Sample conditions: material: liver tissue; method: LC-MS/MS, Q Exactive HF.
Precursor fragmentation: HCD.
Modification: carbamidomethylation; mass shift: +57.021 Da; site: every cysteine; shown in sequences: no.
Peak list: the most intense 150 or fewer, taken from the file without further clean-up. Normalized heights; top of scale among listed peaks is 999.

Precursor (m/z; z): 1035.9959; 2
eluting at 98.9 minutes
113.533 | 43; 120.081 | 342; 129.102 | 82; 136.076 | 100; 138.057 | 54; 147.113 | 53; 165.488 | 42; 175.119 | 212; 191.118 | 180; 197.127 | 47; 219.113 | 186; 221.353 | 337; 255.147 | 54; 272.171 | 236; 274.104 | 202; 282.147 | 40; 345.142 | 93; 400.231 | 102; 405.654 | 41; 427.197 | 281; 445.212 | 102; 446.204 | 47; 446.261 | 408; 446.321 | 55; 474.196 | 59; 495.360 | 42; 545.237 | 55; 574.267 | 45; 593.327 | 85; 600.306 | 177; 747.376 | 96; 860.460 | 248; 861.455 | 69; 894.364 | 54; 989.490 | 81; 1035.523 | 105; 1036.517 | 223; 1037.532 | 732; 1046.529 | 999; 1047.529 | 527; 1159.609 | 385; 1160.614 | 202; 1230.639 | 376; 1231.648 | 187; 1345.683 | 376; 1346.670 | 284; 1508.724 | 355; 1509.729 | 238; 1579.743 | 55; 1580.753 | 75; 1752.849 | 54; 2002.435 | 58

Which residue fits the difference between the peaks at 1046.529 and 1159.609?
The two peaks differ by 113.080; this matches leucine or isoleucine (L/I), residue mass 113.084.

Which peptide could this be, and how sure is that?
AFTGDAYDAIGELFAEQPR
Confidence: confident

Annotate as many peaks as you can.
175.119 = y1; 272.171 = y2; 400.231 = y3; 600.306 = y5; 747.376 = y6; 860.460 = y7; 989.490 = y8; 1046.529 = y9; 1159.609 = y10; 1230.639 = y11; 1345.683 = y12; 1508.724 = y13; 1579.743 = y14; 219.113 = b2; 255.147 = y2-17; 474.196 = b5-18; 545.237 = b6-18; 894.364 = b9-18; 191.118 = a2; 274.104 = int(TGD); 345.142 = int(TGDA); 120.081 = Imm-F; 136.076 = Imm-Y; 861.455 = y7 M+1; 1047.529 = y9 M+1; 1160.614 = y10 M+1; 1231.648 = y11 M+1; 1509.729 = y13 M+1; 1580.753 = y14 M+1

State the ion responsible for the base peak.
The peak at m/z 1046.529 comes from y9, that is, the last 9 residues (GELFAEQPR), charge 1+.

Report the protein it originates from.
Sorting nexin-18 (SNX18, Q96RF0), residues 494 to 512.

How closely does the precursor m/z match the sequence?
The error is +3.8 ppm, given a calculated m/z of 1035.9920.